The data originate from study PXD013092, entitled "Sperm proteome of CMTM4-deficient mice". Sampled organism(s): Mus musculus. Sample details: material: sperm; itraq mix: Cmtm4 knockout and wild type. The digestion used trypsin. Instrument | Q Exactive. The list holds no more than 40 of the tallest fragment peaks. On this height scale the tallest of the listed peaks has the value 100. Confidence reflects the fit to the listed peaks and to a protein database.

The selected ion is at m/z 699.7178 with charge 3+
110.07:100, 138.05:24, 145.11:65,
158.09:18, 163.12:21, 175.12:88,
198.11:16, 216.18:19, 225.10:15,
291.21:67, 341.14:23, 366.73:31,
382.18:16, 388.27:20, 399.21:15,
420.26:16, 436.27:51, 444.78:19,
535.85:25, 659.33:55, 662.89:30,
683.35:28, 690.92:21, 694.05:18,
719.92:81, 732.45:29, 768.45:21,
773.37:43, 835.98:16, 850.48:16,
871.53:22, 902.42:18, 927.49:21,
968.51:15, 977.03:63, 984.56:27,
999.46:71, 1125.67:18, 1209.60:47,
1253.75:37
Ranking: {"[+144.1021]-VK[+144.1021]TDRPLPENPYHSR": 0.99}
Mods: an iTRAQ 4-plex tag on the N-terminus and an iTRAQ 4-plex tag on K2
Theoretical neutral mass: 2096.1371 Da
Intensity explained: 69%
Bonds covered: 9 of 14
Peak labels: 110.07 -> H immonium; 145.11 -> whole tag; 158.09 -> y1-NH3; 175.12 -> y1; 216.18 -> a1; 225.10 -> int. HS; 341.14 -> int. PEN; 366.73 -> b4²⁺; 382.18 -> y3-NH3; 399.21 -> y3; 436.27 -> b5-NH3²⁺; 444.78 -> b5²⁺; 659.33 -> y5; 662.89 -> b9²⁺; 683.35 -> y11²⁺; 694.05 -> precursor-NH3³⁺; 719.92 -> b10²⁺; 732.45 -> b4; 768.45 -> b11²⁺; 773.37 -> y6; 871.53 -> b5-NH3; 927.49 -> y14²⁺; 999.46 -> y8; 1209.60 -> y10